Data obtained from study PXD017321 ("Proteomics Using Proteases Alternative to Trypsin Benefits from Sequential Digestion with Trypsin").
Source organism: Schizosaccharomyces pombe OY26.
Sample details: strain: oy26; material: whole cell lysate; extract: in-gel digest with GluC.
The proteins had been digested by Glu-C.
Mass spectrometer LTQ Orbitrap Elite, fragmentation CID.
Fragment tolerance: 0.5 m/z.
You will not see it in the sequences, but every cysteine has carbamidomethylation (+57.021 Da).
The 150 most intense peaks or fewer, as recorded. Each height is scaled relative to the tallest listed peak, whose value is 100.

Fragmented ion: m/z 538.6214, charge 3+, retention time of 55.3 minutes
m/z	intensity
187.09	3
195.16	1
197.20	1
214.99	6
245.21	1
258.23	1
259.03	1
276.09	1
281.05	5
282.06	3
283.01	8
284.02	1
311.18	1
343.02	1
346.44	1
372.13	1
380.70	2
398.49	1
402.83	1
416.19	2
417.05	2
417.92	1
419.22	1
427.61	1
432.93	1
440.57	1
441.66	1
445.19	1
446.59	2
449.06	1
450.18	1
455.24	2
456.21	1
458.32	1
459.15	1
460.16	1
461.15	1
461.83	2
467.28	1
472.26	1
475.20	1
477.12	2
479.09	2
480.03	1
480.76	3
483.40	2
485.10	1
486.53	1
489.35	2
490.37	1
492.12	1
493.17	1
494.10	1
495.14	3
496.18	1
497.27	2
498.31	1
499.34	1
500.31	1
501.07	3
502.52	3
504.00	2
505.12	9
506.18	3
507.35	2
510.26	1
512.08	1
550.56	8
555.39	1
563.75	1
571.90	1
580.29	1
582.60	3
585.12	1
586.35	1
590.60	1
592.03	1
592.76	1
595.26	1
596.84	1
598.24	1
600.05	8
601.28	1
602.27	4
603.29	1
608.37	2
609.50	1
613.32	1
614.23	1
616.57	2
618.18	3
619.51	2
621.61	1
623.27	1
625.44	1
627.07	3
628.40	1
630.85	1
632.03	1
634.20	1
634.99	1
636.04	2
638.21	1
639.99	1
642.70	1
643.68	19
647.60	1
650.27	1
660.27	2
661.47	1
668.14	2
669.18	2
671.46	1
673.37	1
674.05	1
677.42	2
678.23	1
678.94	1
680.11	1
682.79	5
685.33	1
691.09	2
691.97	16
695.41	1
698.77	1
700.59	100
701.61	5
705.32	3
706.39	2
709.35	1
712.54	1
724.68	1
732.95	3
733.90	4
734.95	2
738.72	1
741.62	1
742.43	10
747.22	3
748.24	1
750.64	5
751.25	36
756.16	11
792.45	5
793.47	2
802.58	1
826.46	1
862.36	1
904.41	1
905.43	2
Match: ITNSVGHLSSTKIQE 99%
PTMs: none; Elemental formula: C68H116N20O25; Error: +0.2 ppm; Matched intensity: 45%; Backbone bonds with an ion: 9 of 14; From protein: Ribosome-associated molecular chaperone sks2 (sks2, Q10284)
What each peak is: {"187.09": "a2", "214.99": "b2", "550.56": "y10^2", "600.05": "y11^2", "618.18": "y5", "643.68": "y12^2", "700.59": "y13^2", "705.32": "y6", "733.90": "b14^2", "751.25": "y14^2", "792.45": "y7", "793.47": "y7 iso1"}